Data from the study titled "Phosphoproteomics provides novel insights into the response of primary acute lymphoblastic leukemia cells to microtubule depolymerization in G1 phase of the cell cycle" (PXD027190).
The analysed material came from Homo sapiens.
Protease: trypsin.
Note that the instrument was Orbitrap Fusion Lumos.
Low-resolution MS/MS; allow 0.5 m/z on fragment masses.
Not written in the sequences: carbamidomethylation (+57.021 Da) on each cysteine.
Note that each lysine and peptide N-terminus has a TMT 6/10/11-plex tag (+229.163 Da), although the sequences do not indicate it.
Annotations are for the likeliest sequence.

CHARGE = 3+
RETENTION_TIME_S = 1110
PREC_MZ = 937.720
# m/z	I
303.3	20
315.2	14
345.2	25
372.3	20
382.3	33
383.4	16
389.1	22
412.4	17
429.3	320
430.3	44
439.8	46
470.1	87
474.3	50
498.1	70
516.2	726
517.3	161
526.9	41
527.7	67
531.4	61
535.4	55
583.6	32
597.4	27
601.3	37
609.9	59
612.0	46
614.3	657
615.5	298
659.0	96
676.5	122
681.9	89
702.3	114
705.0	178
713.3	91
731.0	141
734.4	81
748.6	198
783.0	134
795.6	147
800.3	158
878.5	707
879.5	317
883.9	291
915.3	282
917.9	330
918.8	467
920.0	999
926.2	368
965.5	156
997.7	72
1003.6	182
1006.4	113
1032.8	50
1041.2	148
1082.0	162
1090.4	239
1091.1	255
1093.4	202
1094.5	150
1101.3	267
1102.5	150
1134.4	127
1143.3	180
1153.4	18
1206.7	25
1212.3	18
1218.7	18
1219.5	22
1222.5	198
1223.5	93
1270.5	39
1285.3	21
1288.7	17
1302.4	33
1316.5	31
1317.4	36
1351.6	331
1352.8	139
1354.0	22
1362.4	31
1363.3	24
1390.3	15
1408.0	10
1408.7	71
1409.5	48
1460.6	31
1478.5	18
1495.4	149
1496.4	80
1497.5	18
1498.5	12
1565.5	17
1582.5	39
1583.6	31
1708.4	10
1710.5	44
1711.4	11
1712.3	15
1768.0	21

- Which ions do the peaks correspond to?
  y5-H3PO4	516.2
b6	878.5
y5	614.3
y18-H3PO4++	918.8
b10	1351.6
y4-H3PO4	429.3
b6 isotope	879.5
y8	915.3
y10	1101.3
b19-H2O++ or y21-H3PO4++	1090.4
b8	1093.4
b12++	748.6
b9	1222.5
b20++	1143.3
y7	800.3
b7	965.5
y10 isotope	1102.5
b8 isotope	1094.5
b18-H2O++	1041.2
y15++	795.6
y14++	731.0
b13-H2O++	783.0
y7-H3PO4 or y13++	702.3
b17++	1006.4
y12++	659.0
b9 isotope	1223.5
y6	713.3
y14-H3PO4++	681.9
y3	470.1
b11	1408.7
y12-H3PO4++	609.9
b11 isotope	1409.5
y4-H3PO4 isotope	430.3
b13	1582.5
b13 isotope	1583.6
y12	1316.5
y14	1460.6
y3-H3PO4	372.3
y2	303.3

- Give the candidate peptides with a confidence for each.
  1. GTM(ox)DDISQEEGSSQGEDSVSGS(ph)QR, probability 0.98

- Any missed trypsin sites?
  None.